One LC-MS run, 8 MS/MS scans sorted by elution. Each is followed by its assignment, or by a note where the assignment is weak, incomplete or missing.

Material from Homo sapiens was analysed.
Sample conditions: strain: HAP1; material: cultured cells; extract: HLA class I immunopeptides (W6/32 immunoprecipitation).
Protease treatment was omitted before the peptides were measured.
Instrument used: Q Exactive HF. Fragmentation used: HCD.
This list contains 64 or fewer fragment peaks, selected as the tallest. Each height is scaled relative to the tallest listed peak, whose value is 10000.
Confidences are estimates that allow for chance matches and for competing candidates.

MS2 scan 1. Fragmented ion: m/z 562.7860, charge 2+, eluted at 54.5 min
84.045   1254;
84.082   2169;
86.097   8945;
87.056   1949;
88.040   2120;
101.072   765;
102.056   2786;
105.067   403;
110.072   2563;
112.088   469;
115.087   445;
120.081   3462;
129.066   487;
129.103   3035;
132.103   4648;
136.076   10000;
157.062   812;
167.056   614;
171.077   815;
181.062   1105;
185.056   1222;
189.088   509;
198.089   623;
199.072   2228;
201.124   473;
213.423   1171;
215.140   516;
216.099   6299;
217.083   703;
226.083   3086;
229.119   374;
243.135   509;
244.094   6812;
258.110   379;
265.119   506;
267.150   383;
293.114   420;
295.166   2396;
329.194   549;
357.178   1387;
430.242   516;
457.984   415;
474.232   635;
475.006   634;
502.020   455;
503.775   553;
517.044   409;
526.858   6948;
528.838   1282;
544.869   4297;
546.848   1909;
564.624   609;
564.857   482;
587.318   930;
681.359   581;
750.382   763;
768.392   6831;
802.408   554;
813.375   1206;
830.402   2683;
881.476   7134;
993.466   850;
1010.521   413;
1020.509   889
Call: NEISRTEYL
ID confidence: high
Modified residues: none; Calculated mass: 1123.5510 Da; Mass error: +5.8 ppm; Intensity explained: 61%; Order not shown by the fragments: R5-E7
Matched peaks:
* 132.103 = y1 +L
* 295.166 = y2 +Y
* 681.359 = y5 +RTE
* 768.392 = y6 +S
* 881.476 = y7 +I
* 1010.521 = y8 +E
* 244.094 = b2 +NE
* 357.178 = b3 +I
* 830.402 = b7
* 993.466 = b8 +Y
* 750.382 = y6-H2O
* 226.083 = b2-H2O
* 813.375 = b7-NH3
* 87.056 = a1
* 216.099 = a2
* 802.408 = a7
* 201.124 = IS internal
* 215.140 = EI-CO internal
* 243.135 = EI internal
* 265.119 = EY-CO internal
* 293.114 = EY internal
* 474.232 = SRTE internal
* 84.045 = immonium E-H2O
* 86.097 = immonium L/I
* 102.056 = immonium E
* 112.088 = immonium R-NH3
* 136.076 = immonium Y

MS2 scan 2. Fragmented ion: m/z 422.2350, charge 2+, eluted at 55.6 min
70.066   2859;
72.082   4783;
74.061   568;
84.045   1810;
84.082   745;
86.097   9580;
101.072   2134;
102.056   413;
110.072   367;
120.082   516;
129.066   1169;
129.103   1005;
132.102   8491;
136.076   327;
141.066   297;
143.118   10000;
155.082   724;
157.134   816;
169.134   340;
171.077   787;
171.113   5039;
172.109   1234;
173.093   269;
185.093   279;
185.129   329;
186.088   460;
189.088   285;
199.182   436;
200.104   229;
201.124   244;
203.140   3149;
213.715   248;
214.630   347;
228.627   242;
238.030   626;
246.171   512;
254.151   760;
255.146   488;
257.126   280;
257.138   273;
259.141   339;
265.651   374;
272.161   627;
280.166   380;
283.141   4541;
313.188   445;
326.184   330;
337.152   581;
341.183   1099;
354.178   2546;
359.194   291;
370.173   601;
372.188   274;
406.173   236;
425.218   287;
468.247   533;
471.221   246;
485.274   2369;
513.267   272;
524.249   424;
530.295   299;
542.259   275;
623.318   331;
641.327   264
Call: AVTSPGQAL
ID confidence: high
Modified residues: none; Calculated mass: 842.4498 Da; Mass error: +6.7 ppm; Intensity explained: 83%; Order not shown by the fragments: A1-V2, P5-G6
Matched peaks:
* 132.102 = y1 +L
* 203.140 = y2 +A
* 485.274 = y5 +PGQ
* 171.113 = b2 +AV
* 272.161 = b3 +T
* 359.194 = b4 +S
* 513.267 = b6 +PG
* 641.327 = b7 +Q
* 185.129 = y2-H2O
* 313.188 = y3-H2O
* 468.247 = y5-NH3
* 254.151 = b3-H2O
* 341.183 = b4-H2O
* 623.318 = b7-H2O
* 143.118 = a2
* 155.082 = PG internal
* 171.077 = TS-H2O internal
* 172.109 = QA-CO internal
* 185.093 = SP internal
* 186.088 = GQ internal
* 189.088 = TS internal
* 200.104 = QA internal
* 201.124 = VT internal
* 257.126 = GQA internal
* 283.141 = PGQ internal
* 354.178 = PGQA internal
* 370.173 = SPGQ internal
* 70.066 = immonium P
* 72.082 = immonium V
* 74.061 = immonium T
* 84.045 = immonium Q-NH3
* 86.097 = immonium L/I
* 101.072 = immonium Q

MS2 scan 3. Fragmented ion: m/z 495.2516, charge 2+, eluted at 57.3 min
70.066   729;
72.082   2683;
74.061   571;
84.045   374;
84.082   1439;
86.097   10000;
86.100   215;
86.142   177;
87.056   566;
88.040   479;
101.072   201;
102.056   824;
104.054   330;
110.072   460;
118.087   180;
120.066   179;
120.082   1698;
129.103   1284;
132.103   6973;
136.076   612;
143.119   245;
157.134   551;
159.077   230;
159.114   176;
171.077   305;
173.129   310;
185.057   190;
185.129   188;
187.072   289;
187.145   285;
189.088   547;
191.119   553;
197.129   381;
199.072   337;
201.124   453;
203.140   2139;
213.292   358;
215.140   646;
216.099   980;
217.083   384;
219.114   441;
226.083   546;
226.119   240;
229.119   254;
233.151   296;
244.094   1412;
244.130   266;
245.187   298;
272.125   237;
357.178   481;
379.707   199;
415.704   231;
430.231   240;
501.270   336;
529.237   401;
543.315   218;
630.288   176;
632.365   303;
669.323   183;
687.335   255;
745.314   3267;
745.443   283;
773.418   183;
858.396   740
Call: SEERDQLL
ID confidence: low
Could also be: SEDRAADLL (very low)
Another sequence also explains some of the peaks.
Matched peaks (best match):
* 132.103 = y1 +L
* 245.187 = y2 +L
* 773.418 = y6
* 217.083 = b2 +SE
* 745.314 = b6
* 858.396 = b7 +L
* 199.072 = b2-H2O
* 189.088 = a2
* 216.099 = DQ-CO internal
* 244.094 = DQ internal
* 357.178 = DQL internal
* 529.237 = ERDQ internal
* 84.045 = immonium E-H2O
* 86.097 = immonium L/I
* 88.040 = immonium D
* 101.072 = immonium Q
* 102.056 = immonium E

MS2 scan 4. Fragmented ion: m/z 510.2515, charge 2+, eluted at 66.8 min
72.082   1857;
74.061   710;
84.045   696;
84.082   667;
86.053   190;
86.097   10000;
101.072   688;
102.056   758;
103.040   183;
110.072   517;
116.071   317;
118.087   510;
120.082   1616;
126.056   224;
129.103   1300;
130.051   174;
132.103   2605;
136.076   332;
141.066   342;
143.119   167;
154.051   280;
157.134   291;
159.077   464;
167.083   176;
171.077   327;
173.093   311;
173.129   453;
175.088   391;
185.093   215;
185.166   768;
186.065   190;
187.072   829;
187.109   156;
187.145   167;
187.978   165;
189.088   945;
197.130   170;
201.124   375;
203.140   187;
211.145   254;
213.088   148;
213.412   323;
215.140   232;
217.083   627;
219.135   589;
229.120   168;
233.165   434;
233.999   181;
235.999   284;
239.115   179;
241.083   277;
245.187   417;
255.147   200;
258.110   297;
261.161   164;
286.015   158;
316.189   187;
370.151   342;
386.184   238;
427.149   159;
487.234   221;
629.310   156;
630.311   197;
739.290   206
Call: QEEGETTIL
ID confidence: medium
Matched peaks:
* 132.103 = y1 +L
* 245.187 = y2 +I
* 258.110 = b2 +QE
* 241.083 = b2-NH3
* 427.149 = b4-NH3
* 101.072 = a1
* 316.189 = TTI internal
* 74.061 = immonium T
* 84.045 = immonium E-H2O
* 86.097 = immonium L/I
* 102.056 = immonium E

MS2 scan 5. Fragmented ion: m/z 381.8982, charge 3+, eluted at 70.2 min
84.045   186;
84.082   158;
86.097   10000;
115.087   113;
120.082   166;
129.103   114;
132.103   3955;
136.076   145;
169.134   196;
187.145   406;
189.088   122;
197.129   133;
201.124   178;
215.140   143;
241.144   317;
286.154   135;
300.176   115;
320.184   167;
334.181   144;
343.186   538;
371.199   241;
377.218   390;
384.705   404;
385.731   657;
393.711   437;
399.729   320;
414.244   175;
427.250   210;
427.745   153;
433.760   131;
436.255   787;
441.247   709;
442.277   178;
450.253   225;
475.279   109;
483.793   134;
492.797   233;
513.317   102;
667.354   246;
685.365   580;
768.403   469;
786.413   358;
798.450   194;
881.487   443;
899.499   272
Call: REKVGDITIL
ID confidence: high
Modified residues: none; Calculated mass: 1142.6659 Da; Mass error: +6.0 ppm; Intensity explained: 75%; Order not shown by the fragments: R1-E2, G5-D6
Matched peaks:
* 132.103 = y1 +L
* 286.154 = b2 +RE
* 414.244 = b3 +K
* 513.317 = b4 +V
* 685.365 = b6 +GD
* 343.186 = b6²⁺
* 798.450 = b7 +I
* 399.729 = b7²⁺
* 899.499 = b8 +T
* 450.253 = b8²⁺
* 667.354 = b6-H2O
* 334.181 = b6-H2O²⁺
* 881.487 = b8-H2O
* 441.247 = b8-H2O²⁺
* 187.145 = IT-CO internal
* 197.129 = IT-H2O internal
* 215.140 = IT internal
* 84.045 = immonium E-H2O
* 84.082 = immonium K-NH3
* 86.097 = immonium L/I

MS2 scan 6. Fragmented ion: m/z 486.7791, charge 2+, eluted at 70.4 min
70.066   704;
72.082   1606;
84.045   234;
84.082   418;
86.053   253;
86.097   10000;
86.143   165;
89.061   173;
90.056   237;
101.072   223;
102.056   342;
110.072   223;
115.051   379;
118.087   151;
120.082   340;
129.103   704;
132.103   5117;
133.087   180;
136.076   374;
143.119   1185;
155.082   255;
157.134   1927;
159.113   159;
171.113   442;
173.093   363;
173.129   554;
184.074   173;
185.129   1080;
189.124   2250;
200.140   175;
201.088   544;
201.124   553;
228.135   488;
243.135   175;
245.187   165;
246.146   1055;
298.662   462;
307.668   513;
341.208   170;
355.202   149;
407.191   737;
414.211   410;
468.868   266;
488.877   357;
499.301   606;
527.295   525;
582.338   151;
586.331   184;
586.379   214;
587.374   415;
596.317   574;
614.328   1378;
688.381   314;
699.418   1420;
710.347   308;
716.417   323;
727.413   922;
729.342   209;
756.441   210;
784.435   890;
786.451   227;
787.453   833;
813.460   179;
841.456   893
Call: REQISIGGL
ID confidence: high
Modified residues: none; Calculated mass: 971.5400 Da; Mass error: +3.8 ppm; Intensity explained: 66%; Order not shown by the fragments: R1-Q3
Matched peaks:
* 132.103 = y1 +L
* 189.124 = y2 +G
* 246.146 = y3 +G
* 414.211 = b3 +REQ
* 527.295 = b4 +I
* 614.328 = b5 +S
* 307.668 = b5²⁺
* 727.413 = b6 +I
* 784.435 = b7 +G
* 841.456 = b8 +G
* 171.113 = y2-H2O
* 228.135 = y3-H2O
* 596.317 = b5-H2O
* 298.662 = b5-H2O²⁺
* 355.202 = b6-H2O²⁺
* 499.301 = a4
* 586.331 = a5
* 699.418 = a6
* 756.441 = a7
* 813.460 = a8
* 115.051 = GG internal
* 173.129 = IS-CO internal
* 201.124 = IS internal
* 84.045 = immonium E-H2O
* 86.097 = immonium L/I
* 101.072 = immonium Q
* 102.056 = immonium E

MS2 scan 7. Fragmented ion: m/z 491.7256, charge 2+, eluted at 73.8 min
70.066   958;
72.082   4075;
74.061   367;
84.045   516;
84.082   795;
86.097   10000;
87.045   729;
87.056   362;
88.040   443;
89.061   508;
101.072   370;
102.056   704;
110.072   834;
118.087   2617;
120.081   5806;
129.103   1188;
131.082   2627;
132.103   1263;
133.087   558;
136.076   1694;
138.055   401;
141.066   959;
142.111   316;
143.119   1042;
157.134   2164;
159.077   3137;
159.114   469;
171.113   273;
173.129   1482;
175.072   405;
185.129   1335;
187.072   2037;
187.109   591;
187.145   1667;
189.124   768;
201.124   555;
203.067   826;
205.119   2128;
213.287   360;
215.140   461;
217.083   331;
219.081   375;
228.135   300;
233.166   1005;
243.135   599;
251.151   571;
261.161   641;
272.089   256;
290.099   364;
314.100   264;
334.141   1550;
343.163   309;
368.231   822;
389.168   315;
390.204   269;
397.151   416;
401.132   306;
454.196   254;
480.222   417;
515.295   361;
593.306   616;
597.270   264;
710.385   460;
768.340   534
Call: GEFLESDSV
ID confidence: fairly high
Modified residues: none; Calculated mass: 981.4291 Da; Mass error: +7.7 ppm; Intensity explained: 56%; Order not shown by the fragments: G1-E2, L4-D7
Matched peaks:
* 118.087 = y1 +V
* 205.119 = y2 +S
* 187.072 = b2 +GE
* 334.141 = b3 +F
* 187.109 = y2-H2O
* 389.168 = y4-H2O
* 159.077 = a2
* 175.072 = SD-CO internal
* 203.067 = SD internal
* 215.140 = LE-CO internal
* 217.083 = ES internal
* 233.166 = FL-CO internal
* 243.135 = LE internal
* 261.161 = FL internal
* 272.089 = SDS-H2O internal
* 290.099 = SDS internal
* 390.204 = EFL internal
* 72.082 = immonium V
* 84.045 = immonium E-H2O
* 86.097 = immonium L/I
* 88.040 = immonium D
* 102.056 = immonium E
* 120.081 = immonium F

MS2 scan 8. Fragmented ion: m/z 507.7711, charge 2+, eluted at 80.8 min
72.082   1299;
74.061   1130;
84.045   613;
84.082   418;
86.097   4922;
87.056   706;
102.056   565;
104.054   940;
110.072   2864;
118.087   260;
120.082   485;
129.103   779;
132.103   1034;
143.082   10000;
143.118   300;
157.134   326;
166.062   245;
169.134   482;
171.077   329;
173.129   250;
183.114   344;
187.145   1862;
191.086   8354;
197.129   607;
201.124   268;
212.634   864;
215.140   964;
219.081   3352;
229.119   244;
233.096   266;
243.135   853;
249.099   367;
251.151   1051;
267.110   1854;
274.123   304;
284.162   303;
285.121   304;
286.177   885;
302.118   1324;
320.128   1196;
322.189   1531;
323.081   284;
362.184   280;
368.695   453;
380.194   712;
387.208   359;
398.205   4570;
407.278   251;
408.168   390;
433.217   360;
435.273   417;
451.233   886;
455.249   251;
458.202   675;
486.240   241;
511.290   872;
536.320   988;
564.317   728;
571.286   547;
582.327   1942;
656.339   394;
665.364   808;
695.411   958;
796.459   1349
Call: SMTLAIHEI
ID confidence: high
Modified residues: none; Calculated mass: 1013.5216 Da; Mass error: +6.0 ppm; Intensity explained: 68%; Order not shown by the fragments: S1-M2, H7-E8
Matched peaks:
* 132.103 = y1 +I
* 398.205 = y3 +HE
* 511.290 = y4 +I
* 582.327 = y5 +A
* 695.411 = y6 +L
* 796.459 = y7 +T
* 219.081 = b2 +SM
* 320.128 = b3 +T
* 433.217 = b4 +L
* 243.135 = y2-H2O
* 380.194 = y3-H2O
* 564.317 = y5-H2O
* 455.249 = y8-H2O²⁺
* 302.118 = b3-H2O
* 486.240 = b5-H2O
* 368.695 = b7-H2O²⁺
* 191.086 = a2
* 187.145 = TL-CO internal
* 197.129 = TL-H2O internal
* 215.140 = TL internal
* 233.096 = MT internal
* 249.099 = HE-H2O internal
* 251.151 = IH internal
* 267.110 = HE internal
* 286.177 = TLA internal
* 322.189 = AIH internal
* 435.273 = LAIH internal
* 451.233 = AIHE internal
* 74.061 = immonium T
* 84.045 = immonium E-H2O
* 86.097 = immonium L/I
* 102.056 = immonium E
* 104.054 = immonium M
* 110.072 = immonium H